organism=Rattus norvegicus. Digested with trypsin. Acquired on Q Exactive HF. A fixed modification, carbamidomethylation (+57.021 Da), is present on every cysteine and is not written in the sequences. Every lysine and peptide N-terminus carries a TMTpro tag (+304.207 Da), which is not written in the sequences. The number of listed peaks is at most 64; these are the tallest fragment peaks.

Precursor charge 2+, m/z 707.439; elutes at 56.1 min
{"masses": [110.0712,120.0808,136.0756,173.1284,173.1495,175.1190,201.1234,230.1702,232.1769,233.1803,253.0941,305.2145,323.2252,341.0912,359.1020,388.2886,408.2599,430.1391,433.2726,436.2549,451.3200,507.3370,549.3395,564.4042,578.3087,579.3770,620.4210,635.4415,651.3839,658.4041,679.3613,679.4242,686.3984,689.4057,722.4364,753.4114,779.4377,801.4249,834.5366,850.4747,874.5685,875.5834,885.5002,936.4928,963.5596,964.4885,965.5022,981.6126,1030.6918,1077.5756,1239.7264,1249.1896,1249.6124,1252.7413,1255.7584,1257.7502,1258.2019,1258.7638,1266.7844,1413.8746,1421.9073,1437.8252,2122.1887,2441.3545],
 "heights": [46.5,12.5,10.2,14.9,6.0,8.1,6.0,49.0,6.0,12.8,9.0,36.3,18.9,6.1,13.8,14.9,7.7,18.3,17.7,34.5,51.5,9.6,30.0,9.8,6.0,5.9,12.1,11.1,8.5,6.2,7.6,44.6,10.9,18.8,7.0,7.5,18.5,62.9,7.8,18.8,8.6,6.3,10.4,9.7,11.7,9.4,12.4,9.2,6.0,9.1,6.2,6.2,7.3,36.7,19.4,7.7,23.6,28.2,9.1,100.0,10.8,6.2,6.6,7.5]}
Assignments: imm(F) at 120.0808, tag ion at 305.2145, b1 at 433.2726, y1 at 451.3200, y2 at 564.4042, y3 at 635.4415, b3 at 651.3839, b4 at 779.4377, y5 at 834.5366, b5 at 850.4747, b6 at 963.5596, y6 at 981.6126, precursor at 1413.8746
Candidates: {"QFAQALK": "almost certain, 99%"}
Modified residues: only the fixed ones | Elemental formula: C53[13C]14H110N12[15N]4O16 | Bonds covered: 6 of 6 | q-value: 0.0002 | Source protein: 6-phosphofructo-2-kinase/fructose-2,6-bisphosphatase 2 (Pfkfb2, Q9JJH5) | Position in protein: 283-289 | Protein's organism: Rattus norvegicus | Precursor neutral mass: 1412.863 Da